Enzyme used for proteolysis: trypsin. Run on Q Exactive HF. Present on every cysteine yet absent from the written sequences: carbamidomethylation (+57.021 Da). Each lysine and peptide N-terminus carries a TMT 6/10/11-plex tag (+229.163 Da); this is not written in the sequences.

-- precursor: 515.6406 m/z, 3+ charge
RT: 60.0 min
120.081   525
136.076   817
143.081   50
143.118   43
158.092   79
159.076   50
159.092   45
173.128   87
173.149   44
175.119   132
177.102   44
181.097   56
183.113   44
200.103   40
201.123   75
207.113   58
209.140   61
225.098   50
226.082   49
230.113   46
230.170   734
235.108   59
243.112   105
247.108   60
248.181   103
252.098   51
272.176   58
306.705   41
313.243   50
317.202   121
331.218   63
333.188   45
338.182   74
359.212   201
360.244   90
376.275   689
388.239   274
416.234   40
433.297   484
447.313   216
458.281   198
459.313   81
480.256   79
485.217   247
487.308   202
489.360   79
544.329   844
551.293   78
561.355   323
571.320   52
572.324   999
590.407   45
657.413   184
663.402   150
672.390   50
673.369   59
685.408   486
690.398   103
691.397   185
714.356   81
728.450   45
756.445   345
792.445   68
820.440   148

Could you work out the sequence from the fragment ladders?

The precursor, m/z 515.6406 with charge state 3+, has neutral mass 1543.900 Da.

Reading the y ions from the C-terminus, with water plus a proton (19.018) as the start:
y1 376.275: +357.257 = K(+229.16)
y2 447.313: +71.038 = A
y3 561.355: +114.042 = N
y4 690.398: +129.043 = E
What is left from the last y ion to MH+: 854.51 = residues left unassigned

b series from the N-terminal end, starting value H+ (1.007):
b1 359.212: +358.205 = E with the terminal +229.16
b2 458.281: +99.069 = V
b3 572.324: +114.043 = N
b4 685.408: +113.084 = L/I
b5 756.445: +71.037 = A

From b 756.445, y 690.398 and the neutral mass: 99.07 = V

Assigned peptide EVNLAVENAK, theoretical mass 1543.898 Da. These steps cannot tell L from I.

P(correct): 99%
Matched peaks:
ion	m/z
tag ion	230.17
a1+	331.22
b1+	359.21
y1+	376.28
y2+	447.31
b2+	458.28
y3+	561.36
b3+	572.32
a4+	657.41
y4-H2O+	672.39
y4-NH3+	673.37
b4+	685.41
y4+	690.40
a5+	728.45
b5+	756.45